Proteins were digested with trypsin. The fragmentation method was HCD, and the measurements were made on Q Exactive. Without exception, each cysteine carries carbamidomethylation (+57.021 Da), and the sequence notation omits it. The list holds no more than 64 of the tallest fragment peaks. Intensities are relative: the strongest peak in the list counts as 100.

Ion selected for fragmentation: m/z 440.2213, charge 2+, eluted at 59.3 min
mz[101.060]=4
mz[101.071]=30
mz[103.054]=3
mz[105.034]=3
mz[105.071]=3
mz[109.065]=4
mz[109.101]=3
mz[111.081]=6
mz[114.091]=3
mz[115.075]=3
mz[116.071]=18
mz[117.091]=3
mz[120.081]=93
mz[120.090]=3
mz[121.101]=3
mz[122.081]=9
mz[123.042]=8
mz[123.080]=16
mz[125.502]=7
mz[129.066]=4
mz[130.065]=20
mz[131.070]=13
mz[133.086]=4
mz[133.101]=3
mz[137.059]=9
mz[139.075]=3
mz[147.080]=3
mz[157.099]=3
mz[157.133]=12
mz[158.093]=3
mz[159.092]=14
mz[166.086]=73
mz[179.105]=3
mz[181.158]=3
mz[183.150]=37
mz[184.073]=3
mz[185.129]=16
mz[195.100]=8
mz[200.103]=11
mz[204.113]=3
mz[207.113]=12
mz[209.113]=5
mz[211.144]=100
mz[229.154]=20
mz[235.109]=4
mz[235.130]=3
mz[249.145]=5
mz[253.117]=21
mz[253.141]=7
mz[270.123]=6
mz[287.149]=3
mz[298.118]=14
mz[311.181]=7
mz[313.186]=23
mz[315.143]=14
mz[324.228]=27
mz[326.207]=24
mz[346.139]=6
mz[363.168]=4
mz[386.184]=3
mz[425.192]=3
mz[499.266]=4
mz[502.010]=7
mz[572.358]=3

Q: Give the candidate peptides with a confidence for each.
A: IAQWQSF (95%)

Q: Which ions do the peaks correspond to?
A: 101.071 (immonium Q), 120.081 (immonium F), 157.133 (a2), 159.092 (immonium W), 166.086 (y1), 185.129 (b2), 235.109 (y2-H2O), 253.117 (y2), 313.186 (b3), 363.168 (y3-H2O), 386.184 (int AQW), 499.266 (b4)

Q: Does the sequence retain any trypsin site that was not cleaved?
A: There are none.

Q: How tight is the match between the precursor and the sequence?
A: The m/z should be 440.2216 in theory, so the error is -0.7 ppm.

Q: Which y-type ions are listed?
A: y1 and y2.

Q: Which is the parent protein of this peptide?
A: Alpha-2-macroglobulin (A2M, P01023, Homo sapiens), residues 175 to 181.